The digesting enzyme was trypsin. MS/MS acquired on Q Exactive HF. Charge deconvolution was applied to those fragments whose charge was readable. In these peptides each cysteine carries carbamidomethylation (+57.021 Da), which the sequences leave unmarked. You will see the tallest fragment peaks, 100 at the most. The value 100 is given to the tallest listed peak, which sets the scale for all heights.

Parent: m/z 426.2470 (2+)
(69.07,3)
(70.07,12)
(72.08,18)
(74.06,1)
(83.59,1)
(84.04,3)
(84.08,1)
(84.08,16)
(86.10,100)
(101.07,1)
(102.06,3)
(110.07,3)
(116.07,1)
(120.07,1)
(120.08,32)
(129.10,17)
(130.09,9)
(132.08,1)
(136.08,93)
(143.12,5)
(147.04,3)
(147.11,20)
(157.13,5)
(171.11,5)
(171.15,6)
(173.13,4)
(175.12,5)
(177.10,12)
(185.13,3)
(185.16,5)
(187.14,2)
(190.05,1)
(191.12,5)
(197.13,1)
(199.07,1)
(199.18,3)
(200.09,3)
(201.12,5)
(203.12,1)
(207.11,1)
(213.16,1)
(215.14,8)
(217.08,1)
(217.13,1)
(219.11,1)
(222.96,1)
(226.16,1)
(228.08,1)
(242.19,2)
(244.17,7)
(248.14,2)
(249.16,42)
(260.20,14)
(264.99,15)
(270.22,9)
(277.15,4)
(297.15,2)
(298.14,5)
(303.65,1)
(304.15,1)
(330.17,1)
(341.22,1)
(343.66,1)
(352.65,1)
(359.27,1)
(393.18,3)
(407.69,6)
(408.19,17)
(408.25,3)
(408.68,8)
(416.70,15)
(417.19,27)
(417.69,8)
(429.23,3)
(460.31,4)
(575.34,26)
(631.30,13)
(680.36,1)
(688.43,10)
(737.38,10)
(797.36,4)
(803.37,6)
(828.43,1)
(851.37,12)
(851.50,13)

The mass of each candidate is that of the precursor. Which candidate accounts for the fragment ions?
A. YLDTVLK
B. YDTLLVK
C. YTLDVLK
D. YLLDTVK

Answer: A
Number of matched b and y ions: 7 for A, 3 for B, 4 for C and 4 for D.

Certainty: secure, 99%
Peak assignments: 72.08: imm. V, 74.06: imm. T, 84.08: imm. K-17, 86.10: imm. L/I, 129.10: y1-18, 130.09: y1-17, 136.08: imm. Y, 147.11: y1, 173.13: int. TV-28, 185.16: int. VL-28, 199.07: int. DT-18, 201.12: int. TV, 213.16: int. VL, 217.08: int. DT, 242.19: y2-18, 249.16: a2, 260.20: y2, 277.15: b2, 330.17: int. LDT, 359.27: y3, 429.23: int. LDTV, 460.31: y4, 575.34: y5, 688.43: y6